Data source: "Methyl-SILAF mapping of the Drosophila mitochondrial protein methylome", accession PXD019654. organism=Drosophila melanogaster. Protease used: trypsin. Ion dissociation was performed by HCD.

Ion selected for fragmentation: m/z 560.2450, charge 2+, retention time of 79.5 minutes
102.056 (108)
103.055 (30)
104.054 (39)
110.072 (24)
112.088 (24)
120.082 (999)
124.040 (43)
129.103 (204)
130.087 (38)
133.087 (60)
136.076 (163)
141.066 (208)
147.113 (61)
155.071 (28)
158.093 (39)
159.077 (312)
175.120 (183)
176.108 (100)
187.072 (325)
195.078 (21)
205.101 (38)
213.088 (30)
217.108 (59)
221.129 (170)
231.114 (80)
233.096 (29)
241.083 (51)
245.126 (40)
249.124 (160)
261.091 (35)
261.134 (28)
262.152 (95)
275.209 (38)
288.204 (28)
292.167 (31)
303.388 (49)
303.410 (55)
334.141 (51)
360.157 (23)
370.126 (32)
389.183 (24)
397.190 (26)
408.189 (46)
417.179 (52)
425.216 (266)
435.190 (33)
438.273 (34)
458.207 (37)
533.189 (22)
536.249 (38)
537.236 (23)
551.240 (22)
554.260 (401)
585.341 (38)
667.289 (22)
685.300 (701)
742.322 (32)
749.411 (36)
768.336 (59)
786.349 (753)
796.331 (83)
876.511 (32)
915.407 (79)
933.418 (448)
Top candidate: GEFTMEYSR
How sure: 99%
Chemical formula: C48H70N12O17S | Residues the ladder does not order: G1-E2
Explained peaks:
m/z 120.082: Imm-F
m/z 786.349: y6
m/z 685.300: y5
m/z 933.418: y7
m/z 554.260: y4
m/z 187.072: b2
m/z 159.077: a2
m/z 425.216: y3
m/z 175.120: y1
m/z 221.129: int. FT-CO
m/z 136.076: Imm-Y
m/z 249.124: int. FT
m/z 102.056: Imm-E
m/z 262.152: y2
m/z 231.114: int. FT-H2O
m/z 915.407: y7-H2O
m/z 768.336: y6-H2O
m/z 417.179: b4-H2O
m/z 334.141: b3
m/z 408.189: y3-NH3
m/z 245.126: y2-NH3
m/z 104.054: Imm-M
m/z 158.093: y1-NH3
m/z 205.101: int. TM-CO
m/z 536.249: y4-H2O
m/z 458.207: y7-H2O++
m/z 261.091: int. ME
m/z 435.190: b4
m/z 233.096: int. TM
m/z 112.088: Imm-R-NH3
m/z 537.236: y4-NH3
m/z 667.289: y5-H2O
m/z 551.240: precursor-H2O++